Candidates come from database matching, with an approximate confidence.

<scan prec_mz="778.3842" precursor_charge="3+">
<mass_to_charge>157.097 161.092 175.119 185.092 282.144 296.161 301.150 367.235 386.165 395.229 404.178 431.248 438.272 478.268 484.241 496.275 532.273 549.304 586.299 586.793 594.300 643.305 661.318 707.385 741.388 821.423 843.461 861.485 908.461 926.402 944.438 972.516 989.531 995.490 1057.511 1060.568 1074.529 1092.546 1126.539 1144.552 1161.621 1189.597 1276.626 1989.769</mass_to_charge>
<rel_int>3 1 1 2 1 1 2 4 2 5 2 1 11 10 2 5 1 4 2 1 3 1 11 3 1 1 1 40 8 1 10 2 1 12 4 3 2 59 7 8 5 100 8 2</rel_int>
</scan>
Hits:
* STNTKEPGEISPPSSNLNTGFR | very strong, 99%
Chemical formula: C98H157N29O37 | Precursor mass error: +0.5 ppm | Cleavages seen: 13 of 21 | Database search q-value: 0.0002 | Order not shown by the fragments: S1-T4, P7-E9, N18-F21
Assignments:
* 1189.60 = y11
* 1092.55 = y10
* 995.49 = y9
* 661.32 = b6
* 944.44 = b9
* 1144.55 = b11
* 1276.63 = y12
* 908.46 = y8
* 1126.54 = b11-H2O
* 395.23 = int ISPP
* 1057.51 = b10
* 707.39 = y6
* 157.10 = int SP-CO
* 594.30 = y5
* 586.30 = y11-H2O²⁺
* 484.24 = int PGEIS
* 185.09 = int SP
* 404.18 = b4
* 386.17 = b4-H2O
* 1074.53 = y10-H2O
* 643.31 = b6-H2O
* 821.42 = y7
* 586.79 = y11-NH3²⁺
* 175.12 = y1
* 532.27 = b5
* 161.09 = a2
* 282.14 = int SPP

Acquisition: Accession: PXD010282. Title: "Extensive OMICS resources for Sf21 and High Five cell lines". The study's record names Spodoptera frugiperda and Trichoplusia ni. Sample details: strain: High Five; material: cells; extract: tryptic peptides, high pH reversed-phase prefractionated; method: MaxQuant Andromeda peak list, HCD FTMS. The digest was prepared with trypsin. Fragment peaks have been charge-reduced to 1+ wherever their charge could be determined.